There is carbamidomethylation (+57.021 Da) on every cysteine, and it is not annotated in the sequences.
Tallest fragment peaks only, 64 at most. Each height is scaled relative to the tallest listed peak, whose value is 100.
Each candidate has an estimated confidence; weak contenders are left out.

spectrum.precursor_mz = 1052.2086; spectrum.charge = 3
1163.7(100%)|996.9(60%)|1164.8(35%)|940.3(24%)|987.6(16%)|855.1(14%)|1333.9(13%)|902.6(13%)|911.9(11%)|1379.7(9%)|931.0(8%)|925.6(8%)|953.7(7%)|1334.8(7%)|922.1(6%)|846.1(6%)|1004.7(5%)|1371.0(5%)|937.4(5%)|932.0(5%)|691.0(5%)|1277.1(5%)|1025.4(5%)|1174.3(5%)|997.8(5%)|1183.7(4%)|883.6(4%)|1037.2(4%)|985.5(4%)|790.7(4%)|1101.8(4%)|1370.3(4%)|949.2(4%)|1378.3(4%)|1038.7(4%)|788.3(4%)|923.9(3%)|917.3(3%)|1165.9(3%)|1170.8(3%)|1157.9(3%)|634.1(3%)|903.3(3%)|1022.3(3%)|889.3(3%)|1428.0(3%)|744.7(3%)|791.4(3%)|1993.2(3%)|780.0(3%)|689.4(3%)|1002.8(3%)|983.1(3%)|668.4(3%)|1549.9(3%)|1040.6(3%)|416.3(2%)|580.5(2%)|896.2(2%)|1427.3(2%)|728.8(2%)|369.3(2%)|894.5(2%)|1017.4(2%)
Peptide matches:
1. DAENLAAMHAELILDTLGIPIYTDSALQR 0.90
Modifications: none; Elemental formula: C138H224N36O46S; Theoretical neutral mass: 3153.6016 Da; Precursor error: +0.7 ppm; Explained intensity: 68%; Cleavages seen: 9 of 28; From protein: RNA editing associated helicase 2 (REH2, Q581T1); Neutral mass: 3153.604 Da
Interpreted peaks:
1163.7(100%) [y_10]|996.9(60%) [b_19++]|1164.8(35%) [y_10 iso1]|940.3(24%) [b_18++]|987.6(16%) [b_19-H2O++]|855.1(14%) [b_16++]|1333.9(13%) [y_12]|902.6(13%) [b_17-H2O++]|911.9(11%) [b_17++]|1379.7(9%) [b_13]|931.0(8%) [b_18-H2O++]|925.6(8%) [a_9]|953.7(7%) [unknown]|1334.8(7%) [unknown]|922.1(6%) [unknown]|846.1(6%) [b_16-H2O++]|1004.7(5%) [unknown]|1371.0(5%) [unknown]|937.4(5%) [unknown]|932.0(5%) [unknown]|691.0(5%) [unknown]|1277.1(5%) [unknown]|1025.4(5%) [unknown]|1174.3(5%) [b_22-H2O++]|997.8(5%) [unknown]|1183.7(4%) [unknown]|883.6(4%) [unknown]|1037.2(4%) [unknown]|985.5(4%) [unknown]|790.7(4%) [y_7]|1101.8(4%) [unknown]|1370.3(4%) [b_26++]|949.2(4%) [unknown]|1378.3(4%) [unknown]|1038.7(4%) [unknown]|788.3(4%) [unknown]|923.9(3%) [unknown]|917.3(3%) [unknown]|1165.9(3%) [unknown]|1170.8(3%) [unknown]|1157.9(3%) [unknown]|634.1(3%) [b_12++]|903.3(3%) [unknown]|1022.3(3%) [unknown]|889.3(3%) [unknown]|1428.0(3%) [unknown]|744.7(3%) [unknown]|791.4(3%) [unknown]|1993.2(3%) [unknown]|780.0(3%) [unknown]|689.4(3%) [y_6]|1002.8(3%) [unknown]|983.1(3%) [unknown]|668.4(3%) [b_7-NH3]|1549.9(3%) [unknown]|1040.6(3%) [unknown]|416.3(2%) [y_3]|580.5(2%) [unknown]|896.2(2%) [unknown]|1427.3(2%) [unknown]|728.8(2%) [unknown]|369.3(2%) [unknown]|894.5(2%) [unknown]|1017.4(2%) [unknown]

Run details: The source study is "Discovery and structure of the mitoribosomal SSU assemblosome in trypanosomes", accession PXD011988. The specimen is from Trypanosoma brucei brucei TREU927. Recorded for this sample: strain: TREU927; material: affinity-purified mitoribosomal small subunit assembly intermediate. Protein digestion was performed with trypsin. Measured on LTQ Orbitrap Elite. Fragment m/z values are accurate only to about 0.5.